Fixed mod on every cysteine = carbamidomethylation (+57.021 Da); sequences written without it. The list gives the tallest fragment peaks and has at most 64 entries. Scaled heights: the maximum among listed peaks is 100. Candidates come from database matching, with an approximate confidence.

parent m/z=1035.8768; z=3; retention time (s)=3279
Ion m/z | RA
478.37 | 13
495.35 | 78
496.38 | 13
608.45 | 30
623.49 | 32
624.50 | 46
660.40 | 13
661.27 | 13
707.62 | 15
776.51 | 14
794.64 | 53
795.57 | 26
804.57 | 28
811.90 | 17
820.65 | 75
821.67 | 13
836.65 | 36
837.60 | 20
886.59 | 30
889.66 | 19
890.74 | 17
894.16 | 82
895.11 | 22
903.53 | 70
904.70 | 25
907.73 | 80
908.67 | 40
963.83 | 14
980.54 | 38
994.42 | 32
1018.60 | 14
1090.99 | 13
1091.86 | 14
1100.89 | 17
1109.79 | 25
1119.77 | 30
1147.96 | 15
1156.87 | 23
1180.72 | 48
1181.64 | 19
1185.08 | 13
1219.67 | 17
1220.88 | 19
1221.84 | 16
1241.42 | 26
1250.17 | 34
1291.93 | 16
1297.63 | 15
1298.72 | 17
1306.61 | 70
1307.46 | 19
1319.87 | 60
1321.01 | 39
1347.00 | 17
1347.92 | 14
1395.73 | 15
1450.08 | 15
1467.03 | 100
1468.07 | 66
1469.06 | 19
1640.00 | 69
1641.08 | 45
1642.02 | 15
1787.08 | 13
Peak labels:
- y4+, 495.35
- y5+, 608.45
- y6+, 794.64
- y8+, 980.54
- y9+, 1109.79
- y10+, 1180.72
- y14+, 1640.00
- y14++, 820.65
- y15+, 1787.08
- y15++, 894.16
- y17++, 994.42
- y23++, 1298.72
- b8+, 836.65
- b9+, 907.73
- b11+, 1119.77
- b13+, 1319.87
- b14+, 1467.03
- b18++, 963.83
- b22++, 1156.87
- b24++, 1306.61
- y4-NH3+, 478.37
- y6-H2O+, 776.51
- b9-H2O+, 889.66
- b22-H2O++, 1147.96
- y22++ or b12+, 1220.88
- y4+ iso1, 496.38
- y6+ iso1, 795.57
- b8+ iso1, 837.60
- b9+ iso1, 908.67
- y10+ iso1, 1181.64
- b13+ iso1, 1321.01
- b14+ iso1, 1468.07
- y14+ iso1, 1641.08
Proposed peptides:
1. EAPVLRVAAPDTVFPFSQAESVWLPNHK (99%)
Modifications: none; Chemical formula: C144H217N37O40; Precursor error: +0.1 ppm; Backbone bonds with an ion: 12 of 27; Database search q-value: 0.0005; Observed mass: 3104.609 Da

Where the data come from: Sample from Bacillus subtilis subsp. subtilis str. 168. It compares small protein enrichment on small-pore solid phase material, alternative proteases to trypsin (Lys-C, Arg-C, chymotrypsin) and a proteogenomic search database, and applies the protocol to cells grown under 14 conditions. The protease used was trypsin. Method used for fragmentation: CID. Fragment m/z values are accurate only to about 0.5.